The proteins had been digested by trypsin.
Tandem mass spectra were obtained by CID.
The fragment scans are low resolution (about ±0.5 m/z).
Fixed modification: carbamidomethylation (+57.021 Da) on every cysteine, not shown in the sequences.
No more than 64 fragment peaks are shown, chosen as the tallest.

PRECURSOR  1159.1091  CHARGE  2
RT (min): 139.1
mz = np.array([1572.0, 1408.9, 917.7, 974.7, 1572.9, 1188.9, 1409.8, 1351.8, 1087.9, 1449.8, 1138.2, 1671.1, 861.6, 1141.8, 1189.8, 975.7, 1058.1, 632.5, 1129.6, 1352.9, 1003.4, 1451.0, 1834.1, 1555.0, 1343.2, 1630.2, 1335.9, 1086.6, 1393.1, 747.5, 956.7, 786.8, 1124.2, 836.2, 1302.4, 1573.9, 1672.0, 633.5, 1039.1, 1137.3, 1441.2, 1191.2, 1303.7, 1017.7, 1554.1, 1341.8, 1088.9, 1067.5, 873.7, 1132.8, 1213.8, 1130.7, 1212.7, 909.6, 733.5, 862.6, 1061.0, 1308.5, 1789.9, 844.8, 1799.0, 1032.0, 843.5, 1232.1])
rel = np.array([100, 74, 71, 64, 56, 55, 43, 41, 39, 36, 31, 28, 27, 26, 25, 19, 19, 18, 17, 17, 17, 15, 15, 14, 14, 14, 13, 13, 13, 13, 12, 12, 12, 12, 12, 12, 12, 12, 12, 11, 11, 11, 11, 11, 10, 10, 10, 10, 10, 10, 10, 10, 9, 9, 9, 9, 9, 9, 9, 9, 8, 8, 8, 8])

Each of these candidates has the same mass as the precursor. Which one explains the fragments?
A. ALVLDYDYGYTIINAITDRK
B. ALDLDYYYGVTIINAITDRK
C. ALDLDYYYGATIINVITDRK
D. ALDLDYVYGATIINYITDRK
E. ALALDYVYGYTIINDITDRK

Option: E; peptide: ALALDYVYGYTIINDITDRK.

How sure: near certain, 99%
What each peak is:
mz,ion
1572.0,y(13)
1408.9,y(12)
917.7,y(15)^2
974.7,y(8)
1572.9,y(13) iso1
1188.9,y(10)
1409.8,y(12) iso1
1351.8,y(11)
1087.9,y(9)
1671.1,y(14)
861.6,y(7)
1189.8,y(10) iso1
975.7,y(8) iso1
632.5,y(5)
1129.6,b(10)
1352.9,y(11) iso1
1834.1,y(15)
1555.0,y(13)-NH3
747.5,y(6)
956.7,y(8)-H2O
786.8,y(13)^2
836.2,y(14)^2
1672.0,y(14) iso1
1088.9,y(9) iso1
1130.7,b(10) iso1
1212.7,b(11)-H2O
909.6,b(8)
862.6,y(7) iso1
1799.0,b(16)
1032.0,y(17)^2